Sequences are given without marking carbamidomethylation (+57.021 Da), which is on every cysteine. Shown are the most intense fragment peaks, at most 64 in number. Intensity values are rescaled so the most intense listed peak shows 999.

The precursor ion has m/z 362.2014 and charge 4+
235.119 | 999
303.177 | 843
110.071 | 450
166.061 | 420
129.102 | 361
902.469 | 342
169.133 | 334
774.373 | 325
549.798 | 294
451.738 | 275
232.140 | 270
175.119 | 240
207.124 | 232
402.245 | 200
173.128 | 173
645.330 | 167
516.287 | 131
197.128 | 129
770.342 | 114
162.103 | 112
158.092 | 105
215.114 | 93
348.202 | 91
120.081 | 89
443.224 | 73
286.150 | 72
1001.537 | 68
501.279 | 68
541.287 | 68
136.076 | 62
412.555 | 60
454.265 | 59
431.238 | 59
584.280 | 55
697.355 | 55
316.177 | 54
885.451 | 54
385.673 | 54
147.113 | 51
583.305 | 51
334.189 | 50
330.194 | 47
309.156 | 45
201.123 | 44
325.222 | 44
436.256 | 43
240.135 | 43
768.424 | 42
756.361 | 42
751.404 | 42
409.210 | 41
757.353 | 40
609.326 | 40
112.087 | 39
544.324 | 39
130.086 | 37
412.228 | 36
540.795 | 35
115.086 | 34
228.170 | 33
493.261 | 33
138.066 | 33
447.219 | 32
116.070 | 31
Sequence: LPHPVKEENVAGR
Confidence in the match: very high
Elemental formula: C63H104N20O19
Intensity explained: 75%
Precursor neutral mass: 1444.776 Da
Order not fixed by the main ion series: L1-P2
What each peak is: 110.07: imm. H, 112.09: imm. R-NH3, 158.09: y(1)-NH3, 169.13: internal PV-CO, 175.12: y(1), 197.13: internal PV, 207.12: internal PH-CO, 215.11: y(2)-NH3, 228.17: internal VK, 232.14: y(2), 235.12: internal PH, 286.15: y(3)-NH3, 303.18: y(3), 325.22: internal PVK, 330.19: b(3)-H2O, 334.19: internal HPV, 348.20: b(3), 402.25: y(4), 412.56: y(11)(3+), 431.24: internal PHPV, 443.22: y(8)-NH3(2+), 451.74: y(8)(2+), 454.27: internal PVKE, 516.29: y(5), 540.80: y(10)-H2O(2+), 541.29: y(10)-NH3(2+), 544.32: b(5), 549.80: y(10)(2+), 583.31: internal PVKEE, 609.33: y(11)-H2O(2+), 645.33: y(6), 697.36: internal PVKEEN, 756.36: y(7)-H2O, 757.35: y(7)-NH3, 774.37: y(7), 902.47: y(8), 1001.54: y(9)

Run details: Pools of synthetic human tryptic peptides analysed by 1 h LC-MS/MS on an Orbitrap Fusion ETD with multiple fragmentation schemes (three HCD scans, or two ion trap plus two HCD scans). Sample conditions: run type: standard. Fragment ions were generated by HCD. Material: synthetic peptides.